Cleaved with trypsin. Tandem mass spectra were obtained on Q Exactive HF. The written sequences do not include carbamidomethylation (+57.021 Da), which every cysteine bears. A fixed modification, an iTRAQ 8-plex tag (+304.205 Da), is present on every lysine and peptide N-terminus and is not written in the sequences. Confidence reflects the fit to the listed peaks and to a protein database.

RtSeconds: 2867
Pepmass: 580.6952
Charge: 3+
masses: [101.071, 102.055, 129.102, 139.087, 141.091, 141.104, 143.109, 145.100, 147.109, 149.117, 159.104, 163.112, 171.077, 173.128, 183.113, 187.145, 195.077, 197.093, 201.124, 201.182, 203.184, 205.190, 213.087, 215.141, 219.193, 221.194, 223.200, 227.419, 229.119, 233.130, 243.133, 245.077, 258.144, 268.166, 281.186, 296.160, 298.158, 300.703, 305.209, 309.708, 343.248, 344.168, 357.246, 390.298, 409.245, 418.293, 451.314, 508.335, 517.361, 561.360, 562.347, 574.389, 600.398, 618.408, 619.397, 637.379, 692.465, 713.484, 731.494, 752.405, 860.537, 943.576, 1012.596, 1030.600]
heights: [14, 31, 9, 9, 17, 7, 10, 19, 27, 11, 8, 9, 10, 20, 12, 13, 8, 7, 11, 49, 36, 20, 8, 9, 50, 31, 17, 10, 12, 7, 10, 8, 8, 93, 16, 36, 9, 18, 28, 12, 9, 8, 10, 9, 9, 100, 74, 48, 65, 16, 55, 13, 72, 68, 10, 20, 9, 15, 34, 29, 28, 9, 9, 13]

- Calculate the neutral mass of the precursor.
  It is 1739.064 Da, since (m/z − 1.00728) × 3 gives that value.

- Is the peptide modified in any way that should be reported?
  Modifications to report: none.

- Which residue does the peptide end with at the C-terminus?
  Lysine, K.

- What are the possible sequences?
  LVTLETSIQK
Posterior probability: 0.99

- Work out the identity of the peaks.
  418.293: b1; 451.314: y1; 600.398: b3-18; 618.408: b3; 517.361: b2; 562.347: y2-17; 731.494: b4; 102.055: immonium E; 860.537: b5; 305.209: whole tag; 561.360: y2-18; 713.484: b4-18; 101.071: immonium Q; 1030.600: b7-18; 390.298: a1; 692.465: y3; 943.576: b6-18

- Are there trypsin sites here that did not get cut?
  None were missed.

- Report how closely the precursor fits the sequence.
  Theoretical m/z 580.6957; mass error -0.9 ppm.

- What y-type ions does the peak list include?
  y1 and y3.

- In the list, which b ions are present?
  b1, b2, b3, b4 and b5.